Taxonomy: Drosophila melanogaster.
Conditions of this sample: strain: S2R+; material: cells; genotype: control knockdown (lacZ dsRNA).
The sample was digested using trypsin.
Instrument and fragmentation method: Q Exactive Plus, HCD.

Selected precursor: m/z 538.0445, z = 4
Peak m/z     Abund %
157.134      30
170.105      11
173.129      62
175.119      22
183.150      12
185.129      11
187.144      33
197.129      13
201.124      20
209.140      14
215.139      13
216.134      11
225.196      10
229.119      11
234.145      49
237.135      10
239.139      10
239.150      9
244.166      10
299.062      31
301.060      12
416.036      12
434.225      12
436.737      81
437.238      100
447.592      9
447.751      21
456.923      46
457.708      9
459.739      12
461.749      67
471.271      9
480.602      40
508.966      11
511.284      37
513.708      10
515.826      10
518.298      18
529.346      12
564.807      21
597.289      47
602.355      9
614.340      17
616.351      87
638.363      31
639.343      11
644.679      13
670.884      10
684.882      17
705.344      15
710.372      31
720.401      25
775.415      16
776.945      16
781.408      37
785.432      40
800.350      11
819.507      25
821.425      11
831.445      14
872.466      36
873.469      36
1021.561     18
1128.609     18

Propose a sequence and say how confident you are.
VRPGEVFHVPLHAIYAESK
Chance of being right: 99%
Could also be: none in contention

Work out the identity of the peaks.
234.145 is y2; 434.225 is y4; 597.289 is y5; 710.372 is y6; 781.408 is y7; 459.739 is y8^2; 1128.609 is y10; 564.807 is y10^2; 614.340 is y11^2; 638.363 is b6; 785.432 is b7; 461.749 is b8^2; 1021.561 is b9; 511.284 is b9^2; 616.351 is b11^2; 684.882 is b12^2; 456.923 is b12^3; 720.401 is b13^2; 480.602 is b13^3; 776.945 is b14^2; 518.298 is b14^3; 639.343 is b17^3; 216.134 is y2-18; 239.150 is b2-17; 157.134 is int. AI-28; 185.129 is int. AI; 197.129 is int. VP; 201.124 is int. EV-28; 209.140 is int. HV-28; 229.119 is int. EV; 237.135 is int. HV

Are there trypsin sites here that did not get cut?
None were missed.

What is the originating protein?
Intermembrane lipid transfer protein Vps13 (Vps13, A1Z713), residues 2126 to 2144.

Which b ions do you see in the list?
b6, b7, b8, b9, b11, b12, b13, b14 and b17.